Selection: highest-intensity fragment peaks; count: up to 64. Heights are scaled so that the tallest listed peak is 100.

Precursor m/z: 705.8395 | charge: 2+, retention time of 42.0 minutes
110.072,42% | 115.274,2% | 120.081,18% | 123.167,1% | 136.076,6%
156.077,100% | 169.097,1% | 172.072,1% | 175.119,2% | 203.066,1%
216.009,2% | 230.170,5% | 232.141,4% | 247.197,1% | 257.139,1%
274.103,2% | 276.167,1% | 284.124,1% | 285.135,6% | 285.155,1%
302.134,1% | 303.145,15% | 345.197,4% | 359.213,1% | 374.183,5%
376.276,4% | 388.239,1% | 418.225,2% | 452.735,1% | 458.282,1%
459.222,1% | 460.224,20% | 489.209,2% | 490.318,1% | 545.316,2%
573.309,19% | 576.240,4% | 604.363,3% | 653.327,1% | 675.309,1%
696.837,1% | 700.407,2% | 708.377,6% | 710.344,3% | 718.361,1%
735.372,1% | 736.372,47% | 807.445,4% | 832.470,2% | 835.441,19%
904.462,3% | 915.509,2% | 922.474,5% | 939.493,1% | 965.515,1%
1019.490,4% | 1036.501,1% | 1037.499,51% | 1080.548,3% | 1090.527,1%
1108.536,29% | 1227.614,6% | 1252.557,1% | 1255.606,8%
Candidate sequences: {"(tmt)-DDLYVSDAFH": 0.99}
Elemental formula: C61[13C]4H92N13[15N]O21
Theoretical neutral mass: 1409.6666 Da
Precursor mass error: -1.5 ppm
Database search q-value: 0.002
From protein: Antithrombin-III (Serpinc1, P32261)
Observed mass: 1409.664 Da
Termini: one end was not made by the enzyme
Order not fixed by the main ion series: none
Marked peaks:
mz,ion
110.072,imm(H)
120.081,imm(F)
136.076,imm(Y)
156.077,y1
203.066,internal SD
230.170,intact tag
274.103,internal SDA
284.124,internal VSD-H2O
285.135,y2-H2O
302.134,internal VSD
303.145,y2
345.197,b1
374.183,y3
460.224,b2
489.209,y4
545.316,a3
573.309,b3
576.240,y5
675.309,y6
696.837,prec-H2O²⁺
708.377,a4
718.361,b4-H2O
736.372,b4
807.445,a5
835.441,b5
904.462,b6-H2O
922.474,b6
1019.490,b7-H2O
1037.499,b7
1080.548,a8
1090.527,b8-H2O
1108.536,b8
1227.614,a9
1255.606,b9

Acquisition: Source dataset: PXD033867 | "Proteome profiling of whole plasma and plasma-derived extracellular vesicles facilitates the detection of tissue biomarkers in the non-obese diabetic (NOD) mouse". The sample originates from Mus musculus. Recorded for this sample: strain: NOD; fraction: HiRIEF fraction 02. The protease used was trypsin. Mass spectrometer: Q Exactive HF. Fragmentation method: HCD.